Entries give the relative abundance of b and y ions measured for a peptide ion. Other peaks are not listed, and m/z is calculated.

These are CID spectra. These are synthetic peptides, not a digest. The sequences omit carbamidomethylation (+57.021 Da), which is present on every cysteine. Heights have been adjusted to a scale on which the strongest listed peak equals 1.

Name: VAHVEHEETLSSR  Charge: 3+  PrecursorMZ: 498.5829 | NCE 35
[
171.113 (0.05) = b2
175.095 (0.02) = y3++
175.119 (0.02) = y1
204.124 (0.01) = b4++
231.637 (0.01) = y4++
262.151 (0.08) = y2
268.645 (0.01) = b5++
282.161 (0.03) = y5++
308.172 (0.27) = b3
346.682 (0.01) = y6++
349.183 (0.53) = y3
407.240 (0.09) = b4
411.204 (0.04) = y7++
462.267 (0.36) = y4
466.217 (1.00) = b8++
479.733 (0.26) = y8++
516.741 (0.17) = b9++
536.283 (0.09) = b5
544.254 (0.14) = y9++
563.315 (0.63) = y5
573.283 (0.08) = b10++
593.789 (0.59) = y10++
616.799 (0.04) = b11++
660.315 (0.01) = b12++
662.318 (0.80) = y11++
673.342 (0.28) = b6
692.357 (0.45) = y6
697.837 (0.39) = y12++
802.384 (0.03) = b7
821.400 (0.17) = y7
931.427 (0.02) = b8
958.459 (0.03) = y8
1032.474 (0.02) = b9
1087.501 (0.05) = y9
1145.559 (0.01) = b10
1186.570 (0.01) = y10
]

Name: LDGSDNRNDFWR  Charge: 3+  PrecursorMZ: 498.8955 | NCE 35
[
175.119 (0.01) = y1
181.103 (0.01) = y2++
229.118 (0.09) = b2
254.637 (0.01) = y3++
286.140 (0.01) = b3
312.150 (0.01) = y4++
361.198 (0.02) = y2
369.172 (0.01) = y5++
373.172 (0.01) = b4
379.675 (0.01) = b7++
436.696 (0.01) = b8++
447.222 (0.01) = y6++
488.199 (0.04) = b5
504.244 (0.04) = y7++
508.267 (0.04) = y3
561.757 (0.12) = y8++
605.273 (0.04) = y9++
623.294 (0.01) = y4
633.784 (1.00) = y10++
660.784 (0.01) = b11++
691.298 (0.43) = y11++
737.337 (0.01) = y5
758.343 (0.01) = b7
872.386 (0.01) = b8
987.413 (0.01) = b9
]

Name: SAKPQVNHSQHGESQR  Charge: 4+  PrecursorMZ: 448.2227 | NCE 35
[
152.092 (0.02) = y2++
159.076 (0.18) = b2
175.119 (0.09) = y1
260.130 (0.06) = y4++
303.178 (0.03) = y2
306.179 (0.05) = b6++
310.146 (0.04) = y8+++
355.832 (0.73) = y9+++
357.170 (0.18) = y6++
359.853 (0.08) = b10+++
363.201 (0.19) = b7++
384.224 (0.08) = b4
390.210 (0.86) = y3
393.846 (0.30) = y10+++
421.199 (0.15) = y7++
426.869 (0.10) = y11+++
431.730 (0.31) = b8++
464.715 (0.32) = y8++
467.560 (0.05) = b13+++
496.571 (0.47) = b14+++
501.906 (0.10) = y13+++
512.283 (0.30) = b5
519.252 (0.30) = y4
533.245 (0.85) = y9++
539.257 (0.60) = b15+++
539.275 (0.60) = b10++
568.284 (0.39) = y15+++
576.274 (1.00) = y5
611.351 (0.18) = b6
703.830 (0.02) = y12++
713.333 (0.20) = y6
725.394 (0.09) = b7
744.353 (0.13) = b14++
928.423 (0.03) = y8
]

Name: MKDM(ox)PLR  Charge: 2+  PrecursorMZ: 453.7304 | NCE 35
[
175.119 (0.12) = y1
260.143 (0.20) = b2
261.606 (0.02) = b4++
266.649 (0.01) = y4++
288.203 (0.02) = y2
310.133 (0.01) = b5++
324.163 (0.01) = y5++
375.170 (0.14) = b3
385.256 (0.21) = y3
388.210 (0.31) = y6++
522.205 (0.07) = b4
532.291 (0.23) = y4
619.258 (0.01) = b5
647.318 (1.00) = y5
732.342 (0.06) = b6
775.413 (0.17) = y6
]

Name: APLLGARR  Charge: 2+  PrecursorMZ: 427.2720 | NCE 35
[
169.097 (0.18) = b2
175.119 (0.55) = y1
230.143 (0.03) = y4++
282.181 (0.49) = b3
286.685 (0.18) = y5++
331.220 (0.05) = y2
340.216 (0.05) = b7++
343.227 (0.42) = y6++
391.753 (0.74) = y7++
395.265 (0.40) = b4
402.257 (0.10) = y3
452.287 (0.06) = b5
459.279 (0.40) = y4
523.324 (0.03) = b6
572.363 (1.00) = y5
679.425 (0.47) = b7
685.447 (0.08) = y6
]

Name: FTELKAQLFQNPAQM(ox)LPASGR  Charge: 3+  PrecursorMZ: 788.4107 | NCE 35
[
232.140 (0.02) = y2
244.135 (0.01) = y5++
249.123 (0.02) = b2
300.677 (0.01) = y6++
310.176 (0.01) = b5++
319.172 (0.03) = y3
345.695 (0.01) = b6++
374.195 (0.02) = y7++
378.166 (0.02) = b3
390.210 (0.09) = y4
438.224 (0.07) = y8++
487.262 (1.00) = y5
491.250 (0.07) = b4
522.269 (0.53) = y10++
579.290 (0.23) = y11++
600.346 (0.31) = y6
603.830 (0.15) = b10++
619.345 (0.07) = b5
643.320 (0.23) = y12++
660.851 (0.18) = b11++
690.382 (0.07) = b6
709.377 (0.04) = b12++
716.854 (0.19) = y13++
744.896 (0.18) = b13++
747.382 (0.29) = y7
773.396 (0.14) = y14++
808.925 (0.09) = b14++
818.441 (0.11) = b7
837.425 (0.04) = y15++
872.944 (0.05) = y16++
875.440 (0.28) = y8
882.443 (0.28) = b15++
931.525 (0.26) = b8
936.991 (0.07) = y17++
938.985 (0.74) = b16++
946.477 (0.15) = y9
987.511 (0.65) = b17++
993.533 (0.08) = y18++
1023.030 (0.07) = b18++
1058.054 (0.12) = y19++
1066.546 (0.15) = b19++
1078.593 (0.22) = b9
1157.573 (0.17) = y11
1206.652 (0.16) = b10
1285.632 (0.01) = y12
1320.695 (0.25) = b11
1417.747 (0.01) = b12
1432.700 (0.01) = y13
1488.785 (0.02) = b13
1616.843 (0.01) = b14
1744.880 (0.01) = y16
]

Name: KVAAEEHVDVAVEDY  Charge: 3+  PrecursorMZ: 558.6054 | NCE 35
[
182.081 (0.12) = y1
228.171 (0.01) = b2
250.147 (0.01) = b5++
297.108 (0.08) = y2
299.208 (0.01) = b3
370.245 (0.01) = b4
383.198 (0.01) = b7++
426.151 (0.07) = y3
490.246 (0.03) = b9++
499.287 (0.04) = b5
525.219 (0.03) = y4
575.299 (0.06) = b11++
588.264 (0.01) = y10++
596.256 (0.01) = y5
624.833 (0.31) = b12++
628.330 (0.01) = b6
689.354 (0.42) = b13++
695.325 (0.01) = y6
723.823 (0.03) = y13++
746.868 (1.00) = b14++
765.389 (0.02) = b7
773.357 (0.01) = y14++
810.352 (0.01) = y7
864.457 (0.04) = b8
909.420 (0.01) = y8
979.484 (0.01) = b9
1046.479 (0.01) = y9
1078.553 (0.01) = b10
1149.590 (0.01) = b11
1175.521 (0.01) = y10
1446.638 (0.01) = y13
]

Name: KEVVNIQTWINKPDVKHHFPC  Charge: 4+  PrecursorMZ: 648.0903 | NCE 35
[
233.101 (0.01) = y5+++
258.145 (0.02) = b2
275.799 (0.44) = y6+++
276.101 (0.44) = y2
285.666 (0.01) = b5++
342.208 (0.03) = b6++
347.164 (0.01) = y8+++
349.147 (0.02) = y5++
357.213 (0.04) = b3
379.515 (0.01) = y9+++
406.237 (0.02) = b7++
413.195 (0.02) = y6++
422.213 (0.02) = y10+++
423.170 (0.09) = y3
456.282 (0.09) = b4
456.761 (0.09) = b8++
460.228 (0.01) = y11+++
462.729 (1.00) = y7++
485.277 (0.02) = b12+++
497.922 (0.03) = y12+++
520.243 (0.02) = y8++
555.970 (0.01) = b14+++
559.949 (0.17) = y13+++
560.229 (0.17) = y4
568.769 (0.06) = y9++
570.325 (0.17) = b5
588.993 (0.02) = b15+++
593.631 (0.14) = y14+++
606.343 (0.02) = b10++
631.691 (0.07) = b16+++
632.816 (0.08) = y10++
636.318 (0.08) = y15+++
674.012 (0.04) = y16+++
677.378 (0.01) = b17+++
683.409 (0.14) = b6
689.838 (0.22) = y11++
697.287 (0.09) = y5
727.412 (0.02) = b12++
745.049 (0.08) = y18+++
746.380 (0.45) = y12++
775.938 (0.01) = b13++
778.072 (0.20) = y19+++
804.438 (0.11) = b20+++
811.467 (0.10) = b7
821.086 (0.38) = y20+++
825.382 (0.14) = y6
833.452 (0.95) = b14++
839.420 (0.44) = y13++
882.986 (0.04) = b15++
889.943 (0.73) = y14++
912.515 (0.09) = b8
924.451 (0.03) = y7
953.973 (0.05) = y15++
1010.515 (0.02) = y16++
1015.563 (0.01) = b17++
1039.478 (0.01) = y8
1067.536 (0.04) = y17++
1098.594 (0.03) = b9
1117.070 (0.02) = y18++
1136.531 (0.04) = y9
1157.626 (0.01) = b19++
1166.605 (0.01) = y19++
1211.678 (0.03) = b10
1264.625 (0.01) = y10
1325.721 (0.01) = b11
1378.668 (0.01) = y11
1453.816 (0.01) = b12
]

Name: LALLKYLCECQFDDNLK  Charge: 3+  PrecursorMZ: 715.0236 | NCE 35
[
245.137 (0.03) = y4++
260.197 (0.03) = y2
270.199 (0.01) = b5++
298.213 (0.12) = b3
374.240 (0.07) = y3
376.185 (0.16) = y6++
408.273 (0.02) = b7++
411.297 (0.10) = b4
440.214 (0.05) = y7++
488.288 (0.10) = b8++
489.267 (0.25) = y4
520.229 (0.19) = y8++
539.392 (0.10) = b5
552.810 (0.06) = b9++
584.751 (0.18) = y9++
604.294 (0.29) = y5
632.825 (0.16) = b10++
664.766 (0.48) = y10++
696.854 (0.80) = b11++
702.455 (0.23) = b6
721.308 (0.02) = y11++
751.362 (0.45) = y6
770.389 (0.25) = b12++
802.840 (0.22) = y12++
815.539 (0.43) = b7
827.902 (0.09) = b13++
866.887 (1.00) = y13++
879.421 (0.19) = y7
885.415 (0.10) = b14++
923.429 (0.46) = y14++
942.437 (0.24) = b15++
975.570 (0.14) = b8
998.979 (0.21) = b16++
1015.490 (0.20) = y16++
1039.451 (0.10) = y8
1104.612 (0.10) = b9
1168.494 (0.06) = y9
1264.643 (0.03) = b10
1328.525 (0.02) = y10
1392.701 (0.02) = b11
]

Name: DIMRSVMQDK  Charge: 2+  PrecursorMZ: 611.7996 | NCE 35
[
229.118 (0.02) = b2
262.140 (0.05) = y2
302.150 (0.01) = b5++
354.173 (0.02) = y6++
360.159 (0.01) = b3
390.198 (0.04) = y3
417.204 (0.02) = b7++
432.224 (0.01) = y7++
481.233 (0.03) = b8++
497.744 (0.09) = y8++
516.260 (0.08) = b4
521.239 (0.11) = y4
538.747 (0.07) = b9++
554.286 (0.45) = y9++
603.292 (1.00) = b5
620.307 (0.03) = y5
702.360 (0.10) = b6
707.339 (0.06) = y6
833.401 (0.17) = b7
863.440 (0.03) = y7
961.459 (0.20) = b8
994.481 (0.03) = y8
1076.486 (0.44) = b9
1107.565 (0.01) = y9
]

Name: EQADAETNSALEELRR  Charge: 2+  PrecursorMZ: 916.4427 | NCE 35
[
258.108 (0.01) = b2
329.146 (0.01) = b3
331.220 (0.01) = y2
444.173 (0.03) = b4
444.304 (0.03) = y3
487.275 (0.01) = y8++
515.210 (0.01) = b5
544.296 (0.01) = y9++
573.347 (0.04) = y4
594.820 (0.12) = y10++
644.252 (0.01) = b6
659.341 (0.01) = y11++
694.860 (1.00) = y12++
702.389 (0.01) = y5
745.300 (0.01) = b7
752.374 (0.03) = y13++
787.892 (0.03) = y14++
815.473 (0.01) = y6
829.387 (0.01) = b15++
851.921 (0.15) = y15++
859.343 (0.01) = b8
886.510 (0.03) = y7
946.375 (0.01) = b9
973.543 (0.02) = y8
1017.412 (0.01) = b10
1087.585 (0.01) = y9
1130.496 (0.01) = b11
1188.633 (0.02) = y10
1259.539 (0.01) = b12
1317.676 (0.01) = y11
1388.581 (0.01) = b13
1388.713 (0.01) = y12
1501.665 (0.01) = b14
1503.740 (0.01) = y13
1574.777 (0.01) = y14
1657.766 (0.03) = b15
]